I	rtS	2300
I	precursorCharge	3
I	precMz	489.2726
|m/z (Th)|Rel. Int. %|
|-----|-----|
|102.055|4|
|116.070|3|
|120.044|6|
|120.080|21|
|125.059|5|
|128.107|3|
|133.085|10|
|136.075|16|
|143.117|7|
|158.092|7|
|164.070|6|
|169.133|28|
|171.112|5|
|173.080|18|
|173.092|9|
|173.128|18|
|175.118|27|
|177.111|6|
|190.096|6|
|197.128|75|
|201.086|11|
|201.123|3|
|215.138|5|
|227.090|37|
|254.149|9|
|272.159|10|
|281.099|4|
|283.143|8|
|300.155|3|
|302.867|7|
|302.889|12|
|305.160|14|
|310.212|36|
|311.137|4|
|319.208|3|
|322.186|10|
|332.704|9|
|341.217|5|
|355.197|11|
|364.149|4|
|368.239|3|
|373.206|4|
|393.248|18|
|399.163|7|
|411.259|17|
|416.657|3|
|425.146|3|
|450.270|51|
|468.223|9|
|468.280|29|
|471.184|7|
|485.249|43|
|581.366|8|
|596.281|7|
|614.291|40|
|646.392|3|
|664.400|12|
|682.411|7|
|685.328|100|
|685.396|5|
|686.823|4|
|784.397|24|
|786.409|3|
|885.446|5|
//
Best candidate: (+26.02)-VALTGLTVAEYFR
Reliability: 0.90
Modifications: an acetaldehyde adduct on the N-terminus
Backbone bonds with an ion: 11 of 12
Source protein: ATP synthase F(1) complex catalytic subunit beta, mitochondrial (Atp5f1b, P56480)
Location: 282-294
Observed mass: 1464.796 Da
Order not fixed by the main ion series: V1-A2
Identified fragments: 102.055 [imm(E)], 120.080 [imm(F)], 136.075 [imm(Y)], 143.117 [int. GL-CO], 158.092 [y_1-NH3], 169.133 [a_2], 171.112 [int. GL], 173.092 [int. AE-CO], 173.128 [int. TV-CO], 175.118 [y_1], 197.128 [b_2], 201.086 [int. AE], 201.123 [int. TV], 215.138 [int. LT], 254.149 [int. LTG-H2O], 272.159 [int. LTG], 283.143 [int. YF-CO], 300.155 [int. VAE], 305.160 [y_2-NH3], 310.212 [b_3], 311.137 [int. YF], 322.186 [y_2], 364.149 [int. AEY], 373.206 [int. TGLT], 393.248 [b_4-H2O], 411.259 [b_4], 450.270 [b_5-H2O], 468.223 [y_3-NH3], 468.280 [b_5], 485.249 [y_3], 581.366 [b_6], 596.281 [y_4-H2O], 614.291 [y_4], 664.400 [b_7-H2O], 682.411 [b_7], 685.328 [y_5], 784.397 [y_6], 885.446 [y_7]

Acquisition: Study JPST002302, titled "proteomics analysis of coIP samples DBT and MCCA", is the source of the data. The sample comes from Mus musculus. Experimental condition: genotype: wild type; treatment: anti-MCCA antibody pull-down. The protein sample was treated with trypsin for digestion. Mass spectrometer Q Exactive, fragmentation HCD.